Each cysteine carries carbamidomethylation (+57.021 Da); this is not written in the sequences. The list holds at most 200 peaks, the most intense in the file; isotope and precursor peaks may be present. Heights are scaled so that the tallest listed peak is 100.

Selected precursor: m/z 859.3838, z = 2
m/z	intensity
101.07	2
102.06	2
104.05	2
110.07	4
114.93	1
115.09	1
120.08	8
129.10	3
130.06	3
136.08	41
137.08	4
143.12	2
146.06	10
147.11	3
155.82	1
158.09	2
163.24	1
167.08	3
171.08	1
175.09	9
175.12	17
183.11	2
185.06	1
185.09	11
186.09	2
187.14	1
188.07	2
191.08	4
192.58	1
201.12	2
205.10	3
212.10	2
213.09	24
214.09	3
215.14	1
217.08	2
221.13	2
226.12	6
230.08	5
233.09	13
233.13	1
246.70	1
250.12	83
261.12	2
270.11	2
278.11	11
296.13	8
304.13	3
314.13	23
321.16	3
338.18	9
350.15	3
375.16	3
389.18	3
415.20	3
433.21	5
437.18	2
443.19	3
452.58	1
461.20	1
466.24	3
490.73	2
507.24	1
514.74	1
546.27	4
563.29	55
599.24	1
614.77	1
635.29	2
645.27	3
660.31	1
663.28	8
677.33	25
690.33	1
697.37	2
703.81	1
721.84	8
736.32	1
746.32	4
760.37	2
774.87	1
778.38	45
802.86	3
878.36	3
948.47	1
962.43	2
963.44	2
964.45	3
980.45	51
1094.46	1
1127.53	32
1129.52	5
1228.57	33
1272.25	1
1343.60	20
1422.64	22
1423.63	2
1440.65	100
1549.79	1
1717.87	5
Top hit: NYPDTFW(+15.99)TNPQYR
Reliability: 0.90
Molecular formula: C79H104N20O24; Error: -0.1 ppm; Share of listed intensity explained: 80%; Backbone bonds with an ion: 11 of 12; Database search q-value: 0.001; From protein: Calpain-3 (capn3a, A0A8M6Z1H5); Protein positions: 385-397
Ions assigned: 101.07 imm Q | 120.08 imm F | 136.08 imm Y | 137.08 imm Y isotope | 158.09 y_1-NH3 | 175.12 y_1 | 185.09 internal-PD-CO | 212.10 internal-NP | 213.09 internal-PD | 214.09 internal-PD isotope | 217.08 internal-DT | 226.12 internal-PQ | 233.13 internal-YP-CO | 250.12 a_2 | 261.12 internal-YP | 278.11 b_2 | 296.13 internal-PDT-H2O | 304.13 internal-W(+15.99)T | 314.13 internal-PDT | 321.16 y_2-NH3 | 338.18 y_2 | 350.15 internal-FW(+15.99) | 375.16 b_3 | 389.18 internal-PQY | 461.20 internal-PDTF | 466.24 y_3 | 490.73 y_7++ | 546.27 y_4-NH3 | 563.29 y_4 | 660.31 y_5-NH3 | 677.33 y_5 | 760.37 y_6-H2O | 778.38 y_6 | 980.45 y_7 | 1127.53 y_8 | 1228.57 y_9 | 1343.60 y_10 | 1422.64 y_11-H2O | 1423.63 y_11-H2O isotope | 1440.65 y_11

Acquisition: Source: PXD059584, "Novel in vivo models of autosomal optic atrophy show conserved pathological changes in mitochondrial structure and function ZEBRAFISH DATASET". Organism: Danio rerio. Sample conditions: material: larval heads. Digestion protease: trypsin. The peptides were measured on Q Exactive. Processing: isotope clusters collapsed and converted to charge 1; other peaks left as measured.